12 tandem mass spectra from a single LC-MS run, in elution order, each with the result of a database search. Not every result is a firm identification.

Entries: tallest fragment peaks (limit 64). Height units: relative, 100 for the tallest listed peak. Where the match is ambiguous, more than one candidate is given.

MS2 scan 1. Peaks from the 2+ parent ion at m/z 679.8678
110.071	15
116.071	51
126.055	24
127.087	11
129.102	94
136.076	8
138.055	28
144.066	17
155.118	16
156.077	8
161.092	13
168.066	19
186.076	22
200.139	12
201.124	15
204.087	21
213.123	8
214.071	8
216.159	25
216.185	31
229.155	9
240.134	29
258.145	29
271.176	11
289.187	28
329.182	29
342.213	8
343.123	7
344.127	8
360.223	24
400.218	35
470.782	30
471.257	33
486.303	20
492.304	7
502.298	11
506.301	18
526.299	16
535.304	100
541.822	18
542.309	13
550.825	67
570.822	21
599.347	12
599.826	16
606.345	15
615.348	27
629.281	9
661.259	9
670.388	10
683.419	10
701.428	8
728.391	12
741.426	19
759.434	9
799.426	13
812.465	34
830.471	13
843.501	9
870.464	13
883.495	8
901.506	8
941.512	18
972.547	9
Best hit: KEEAAAAKAAAAEK 99%
Bond coverage: 8 of 13
Annotated peaks: 759.434 -> y8, 830.471 -> y9, 901.506 -> y10, 972.547 -> y11, 258.145 -> b2, 799.426 -> b8, 400.218 -> b8++, 870.464 -> b9, 941.512 -> b10, 471.257 -> b10++, 129.102 -> y1-H2O, 329.182 -> y3-H2O, 670.388 -> y7-H2O, 741.426 -> y8-H2O, 812.465 -> y9-H2O, 883.495 -> y10-H2O, 240.134 -> b2-H2O, 271.176 -> internal-AAK, 342.213 -> internal-AAAK

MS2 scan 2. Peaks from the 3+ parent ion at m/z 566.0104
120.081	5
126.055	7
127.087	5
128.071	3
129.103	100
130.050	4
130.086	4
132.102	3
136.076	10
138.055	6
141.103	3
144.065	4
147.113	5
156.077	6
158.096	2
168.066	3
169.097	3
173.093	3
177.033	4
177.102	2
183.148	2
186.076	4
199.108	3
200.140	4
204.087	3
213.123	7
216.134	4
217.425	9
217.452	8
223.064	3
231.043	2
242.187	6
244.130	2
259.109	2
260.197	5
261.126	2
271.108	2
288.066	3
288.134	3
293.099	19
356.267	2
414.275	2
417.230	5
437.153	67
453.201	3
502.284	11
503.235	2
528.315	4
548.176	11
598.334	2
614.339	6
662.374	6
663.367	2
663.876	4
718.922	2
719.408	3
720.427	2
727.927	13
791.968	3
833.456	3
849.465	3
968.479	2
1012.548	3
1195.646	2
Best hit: LKKVSKYENKFAKL 90%
Bond coverage: 7 of 13
Annotated peaks: 132.102 -> y1, 260.197 -> y2, 1012.548 -> y8, 614.339 -> y10++, 663.876 -> y11++, 727.927 -> y12++, 791.968 -> y13++, 528.315 -> y13+++, 242.187 -> b2, 718.922 -> b12++, 719.408 -> y12-NH3++, 120.081 -> immonium F, 136.076 -> immonium Y

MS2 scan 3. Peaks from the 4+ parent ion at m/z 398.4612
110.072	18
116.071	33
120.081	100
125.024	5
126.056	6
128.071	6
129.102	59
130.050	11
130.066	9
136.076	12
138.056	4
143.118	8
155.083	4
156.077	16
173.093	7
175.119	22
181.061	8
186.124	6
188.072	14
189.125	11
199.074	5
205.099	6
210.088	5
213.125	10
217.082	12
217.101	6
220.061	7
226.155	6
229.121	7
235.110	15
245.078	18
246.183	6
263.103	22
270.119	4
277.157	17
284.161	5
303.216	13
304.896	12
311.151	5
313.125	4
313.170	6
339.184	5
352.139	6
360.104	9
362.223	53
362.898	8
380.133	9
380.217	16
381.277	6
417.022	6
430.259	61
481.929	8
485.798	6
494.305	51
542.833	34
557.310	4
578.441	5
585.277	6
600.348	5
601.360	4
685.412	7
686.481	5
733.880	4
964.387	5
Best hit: FDEDPKSLAREKR 98%
Bond coverage: 8 of 12
Annotated peaks: 175.119 -> y1, 303.216 -> y2, 430.259 -> y7++, 494.305 -> y8++, 542.833 -> y9++, 362.223 -> y9+++, 600.348 -> y10++, 481.929 -> y12+++, 263.103 -> b2, 485.798 -> y8-NH3++, 235.110 -> a2, 217.082 -> internal-DE-CO, 226.155 -> internal-PK, 245.078 -> internal-DE, 360.104 -> internal-DED, 120.081 -> immonium F

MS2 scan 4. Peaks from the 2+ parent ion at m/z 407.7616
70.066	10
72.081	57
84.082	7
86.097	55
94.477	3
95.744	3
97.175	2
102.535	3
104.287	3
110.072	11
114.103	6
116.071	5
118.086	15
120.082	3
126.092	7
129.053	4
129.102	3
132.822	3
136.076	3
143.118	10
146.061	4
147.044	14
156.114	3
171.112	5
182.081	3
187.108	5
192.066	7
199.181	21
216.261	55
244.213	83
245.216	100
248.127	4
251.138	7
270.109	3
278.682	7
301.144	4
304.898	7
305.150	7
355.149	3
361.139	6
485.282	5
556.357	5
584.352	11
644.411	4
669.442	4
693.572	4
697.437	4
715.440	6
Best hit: VAARSVLV 80%
Annotated peaks: 118.086 -> y1, 644.411 -> y6, 715.440 -> y7, 171.112 -> b2, 485.282 -> b5, 584.352 -> b6, 697.437 -> b7, 143.118 -> a2, 556.357 -> a6, 669.442 -> a7, 72.081 -> immonium V, 86.097 -> immonium L/I

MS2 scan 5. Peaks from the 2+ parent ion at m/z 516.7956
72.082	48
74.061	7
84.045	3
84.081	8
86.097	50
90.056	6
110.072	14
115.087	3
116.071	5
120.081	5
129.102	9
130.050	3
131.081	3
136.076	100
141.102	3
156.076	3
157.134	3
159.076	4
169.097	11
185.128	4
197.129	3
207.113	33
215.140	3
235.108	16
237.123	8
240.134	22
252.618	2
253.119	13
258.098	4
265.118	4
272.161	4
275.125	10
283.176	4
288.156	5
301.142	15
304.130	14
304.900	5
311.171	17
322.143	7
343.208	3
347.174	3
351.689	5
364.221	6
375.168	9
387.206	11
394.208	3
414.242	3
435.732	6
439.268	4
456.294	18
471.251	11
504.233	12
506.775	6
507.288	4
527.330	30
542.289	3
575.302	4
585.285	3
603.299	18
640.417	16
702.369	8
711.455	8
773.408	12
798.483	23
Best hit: AYSAIAPARL 95%
Bond coverage: 5 of 9
Annotated peaks: 456.294 -> y4, 527.330 -> y5, 640.417 -> y6, 711.455 -> y7, 798.483 -> y8, 235.108 -> b2, 322.143 -> b3, 439.268 -> y4-NH3, 304.130 -> b3-H2O, 375.168 -> b4-H2O, 207.113 -> a2, 131.081 -> internal-SA-CO, 141.102 -> internal-AP-CO, 157.134 -> internal-AI-CO, 159.076 -> internal-SA, 169.097 -> internal-AP, 185.128 -> internal-AI, 240.134 -> internal-APA, 272.161 -> internal-SAI, 86.097 -> immonium L/I, 136.076 -> immonium Y

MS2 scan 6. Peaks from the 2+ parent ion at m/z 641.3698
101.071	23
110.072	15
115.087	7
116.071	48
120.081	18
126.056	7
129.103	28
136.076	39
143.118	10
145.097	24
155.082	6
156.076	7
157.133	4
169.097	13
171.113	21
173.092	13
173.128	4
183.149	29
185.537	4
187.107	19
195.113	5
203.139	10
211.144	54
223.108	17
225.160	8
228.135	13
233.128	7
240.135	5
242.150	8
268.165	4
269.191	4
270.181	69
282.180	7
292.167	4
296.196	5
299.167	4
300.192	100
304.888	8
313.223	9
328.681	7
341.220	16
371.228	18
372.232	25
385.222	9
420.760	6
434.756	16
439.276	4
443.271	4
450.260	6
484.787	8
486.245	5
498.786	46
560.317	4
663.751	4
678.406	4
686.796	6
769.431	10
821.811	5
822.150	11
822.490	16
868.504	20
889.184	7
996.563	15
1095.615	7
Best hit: PPPGHIGLVQVAP 99%
Bond coverage: 9 of 12
Annotated peaks: 116.071 -> y1, 187.107 -> y2, 195.113 -> b2, 292.167 -> b3, 486.245 -> b5, 328.681 -> b7++, 769.431 -> b8, 385.222 -> b8++, 868.504 -> b9, 434.756 -> b9++, 996.563 -> b10, 498.786 -> b10++, 169.097 -> y2-H2O, 268.165 -> y3-H2O, 270.181 -> internal-GLV, 341.220 -> internal-LVQ, 101.071 -> immonium Q, 110.072 -> immonium H

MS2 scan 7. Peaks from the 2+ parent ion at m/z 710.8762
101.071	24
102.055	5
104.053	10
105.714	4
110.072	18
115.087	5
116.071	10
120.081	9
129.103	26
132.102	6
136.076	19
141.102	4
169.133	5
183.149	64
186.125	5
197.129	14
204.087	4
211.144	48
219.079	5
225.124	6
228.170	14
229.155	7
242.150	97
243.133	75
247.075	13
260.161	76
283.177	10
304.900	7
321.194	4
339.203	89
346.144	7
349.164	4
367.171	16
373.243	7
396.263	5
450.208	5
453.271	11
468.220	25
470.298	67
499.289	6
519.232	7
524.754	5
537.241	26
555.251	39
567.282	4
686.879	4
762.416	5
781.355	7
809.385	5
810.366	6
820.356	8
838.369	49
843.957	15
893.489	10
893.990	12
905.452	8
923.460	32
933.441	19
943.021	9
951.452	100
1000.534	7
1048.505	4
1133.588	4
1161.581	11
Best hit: AASHTSPEGIPIQL 99%
Bond coverage: 9 of 13
Annotated peaks: 132.102 -> y1, 260.161 -> y2, 373.243 -> y3, 470.298 -> y4, 367.171 -> b4, 468.220 -> b5, 555.251 -> b6, 781.355 -> b8, 838.369 -> b9, 951.452 -> b10, 1048.505 -> b11, 524.754 -> b11++, 1161.581 -> b12, 242.150 -> y2-H2O, 243.133 -> y2-NH3, 453.271 -> y4-NH3, 349.164 -> b4-H2O, 450.208 -> b5-H2O, 537.241 -> b6-H2O, 820.356 -> b9-H2O, 933.441 -> b10-H2O, 115.087 -> a2, 923.460 -> a10, 1133.588 -> a12, 183.149 -> internal-IP-CO, 211.144 -> internal-IP, 339.203 -> internal-PIQ, 101.071 -> immonium Q, 102.055 -> immonium E, 110.072 -> immonium H

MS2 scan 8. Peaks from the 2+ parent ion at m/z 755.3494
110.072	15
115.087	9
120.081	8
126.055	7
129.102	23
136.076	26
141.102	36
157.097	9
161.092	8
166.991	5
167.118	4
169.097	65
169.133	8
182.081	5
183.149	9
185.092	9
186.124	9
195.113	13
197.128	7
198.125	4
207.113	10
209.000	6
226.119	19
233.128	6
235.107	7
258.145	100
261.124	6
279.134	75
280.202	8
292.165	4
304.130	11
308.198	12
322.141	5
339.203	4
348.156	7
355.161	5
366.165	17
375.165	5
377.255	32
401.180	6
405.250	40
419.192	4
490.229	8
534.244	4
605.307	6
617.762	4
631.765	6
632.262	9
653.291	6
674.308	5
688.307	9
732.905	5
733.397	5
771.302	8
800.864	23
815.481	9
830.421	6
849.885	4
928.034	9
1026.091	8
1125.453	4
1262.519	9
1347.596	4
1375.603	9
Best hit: AYSAPYSAAYVSPY 98%
Bond coverage: 7 of 13
Annotated peaks: 182.081 -> y1, 279.134 -> y2, 366.165 -> y3, 235.107 -> b2, 322.141 -> b3, 490.229 -> b5, 653.291 -> b6, 261.124 -> y2-H2O, 348.156 -> y3-H2O, 304.130 -> b3-H2O, 375.165 -> b4-H2O, 207.113 -> a2, 419.192 -> internal-YSAP, 136.076 -> immonium Y

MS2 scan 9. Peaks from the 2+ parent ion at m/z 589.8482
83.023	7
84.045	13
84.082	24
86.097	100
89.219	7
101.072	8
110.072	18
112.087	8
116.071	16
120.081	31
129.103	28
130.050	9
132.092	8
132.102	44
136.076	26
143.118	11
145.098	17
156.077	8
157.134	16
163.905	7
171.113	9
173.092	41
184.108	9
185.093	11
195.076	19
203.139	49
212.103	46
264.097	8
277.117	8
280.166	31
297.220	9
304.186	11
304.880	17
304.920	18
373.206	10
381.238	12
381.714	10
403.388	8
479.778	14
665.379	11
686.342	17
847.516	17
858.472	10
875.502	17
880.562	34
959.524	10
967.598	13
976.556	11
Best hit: NPSPRLPITAI 98%
Bond coverage: 6 of 10
Annotated peaks: 132.102 -> y1, 203.139 -> y2, 304.186 -> y3, 880.562 -> y8, 967.598 -> y9, 212.103 -> b2, 381.714 -> b7++, 875.502 -> b8, 976.556 -> b9, 195.076 -> b2-NH3, 373.206 -> b7-NH3++, 959.524 -> b9-NH3, 479.778 -> b9-H2O++, 184.108 -> a2, 847.516 -> a8, 145.098 -> internal-TA-CO, 173.092 -> internal-TA, 185.093 -> internal-PS, 86.097 -> immonium L/I, 112.087 -> immonium R-NH3

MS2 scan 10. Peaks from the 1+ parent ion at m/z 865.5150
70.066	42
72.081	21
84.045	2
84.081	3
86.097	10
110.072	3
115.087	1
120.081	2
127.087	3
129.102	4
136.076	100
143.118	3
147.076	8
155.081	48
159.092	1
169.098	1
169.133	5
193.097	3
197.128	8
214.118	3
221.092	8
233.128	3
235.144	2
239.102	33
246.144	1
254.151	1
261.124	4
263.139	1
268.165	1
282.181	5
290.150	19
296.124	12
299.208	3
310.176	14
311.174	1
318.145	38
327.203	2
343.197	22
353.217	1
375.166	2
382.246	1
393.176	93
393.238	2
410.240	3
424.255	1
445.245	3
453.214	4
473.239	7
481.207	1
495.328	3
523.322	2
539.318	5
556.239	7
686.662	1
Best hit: GVGIPVPVQ 90%
Bond coverage: 6 of 8
Annotated peaks: 147.076 -> y1, 246.144 -> y2, 343.197 -> y3, 539.318 -> y5, 214.118 -> b3, 327.203 -> b4, 424.255 -> b5, 523.322 -> b6, 129.102 -> a2, 299.208 -> a4, 495.328 -> a6, 268.165 -> internal-GIP, 70.066 -> immonium P, 72.081 -> immonium V, 84.045 -> immonium Q-NH3, 86.097 -> immonium L/I

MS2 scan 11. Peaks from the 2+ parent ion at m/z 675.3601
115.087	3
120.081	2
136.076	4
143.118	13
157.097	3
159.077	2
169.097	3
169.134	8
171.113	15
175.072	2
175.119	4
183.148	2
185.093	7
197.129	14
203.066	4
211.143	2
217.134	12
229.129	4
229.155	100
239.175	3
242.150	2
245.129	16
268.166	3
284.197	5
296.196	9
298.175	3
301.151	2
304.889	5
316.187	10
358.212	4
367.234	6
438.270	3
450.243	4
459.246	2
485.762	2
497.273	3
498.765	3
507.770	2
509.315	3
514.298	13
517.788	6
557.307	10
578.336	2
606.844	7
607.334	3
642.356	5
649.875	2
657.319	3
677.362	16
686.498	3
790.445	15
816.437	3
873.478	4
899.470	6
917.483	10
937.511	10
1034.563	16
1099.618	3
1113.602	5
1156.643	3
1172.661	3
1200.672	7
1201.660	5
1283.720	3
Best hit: SDLPFIYPLER 99%
Bond coverage: 7 of 10
Annotated peaks: 175.119 -> y1, 514.298 -> y4, 677.362 -> y5, 790.445 -> y6, 937.511 -> y7, 1034.563 -> y8, 517.788 -> y8++, 203.066 -> b2, 497.273 -> y4-NH3, 175.072 -> a2, 358.212 -> internal-LPF, 120.081 -> immonium F, 136.076 -> immonium Y

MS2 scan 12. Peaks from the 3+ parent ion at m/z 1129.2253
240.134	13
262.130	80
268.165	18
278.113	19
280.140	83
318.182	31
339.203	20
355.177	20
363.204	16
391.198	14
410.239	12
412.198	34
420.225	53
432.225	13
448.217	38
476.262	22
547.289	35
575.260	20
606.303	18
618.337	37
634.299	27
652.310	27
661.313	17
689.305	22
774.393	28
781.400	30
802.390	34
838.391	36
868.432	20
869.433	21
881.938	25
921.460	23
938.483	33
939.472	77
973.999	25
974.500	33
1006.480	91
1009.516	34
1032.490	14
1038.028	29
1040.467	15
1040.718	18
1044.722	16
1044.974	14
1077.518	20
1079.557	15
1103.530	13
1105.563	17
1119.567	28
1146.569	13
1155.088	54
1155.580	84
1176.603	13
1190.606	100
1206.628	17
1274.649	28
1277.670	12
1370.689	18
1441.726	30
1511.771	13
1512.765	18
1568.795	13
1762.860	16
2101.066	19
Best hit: unidentified

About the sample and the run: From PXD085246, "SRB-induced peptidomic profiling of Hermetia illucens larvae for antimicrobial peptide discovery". Taxon: Hermetia illucens. Experimental condition: material: whole larvae; time: fifth-instar larvae, 24 h after challenge; treatment: untreated control; extract: 8 M urea lysate, ultrafiltration filtrate (peptides). Peptides analyzed as is, no protease digest. Instrument: Q Exactive HF-X; fragmentation: HCD.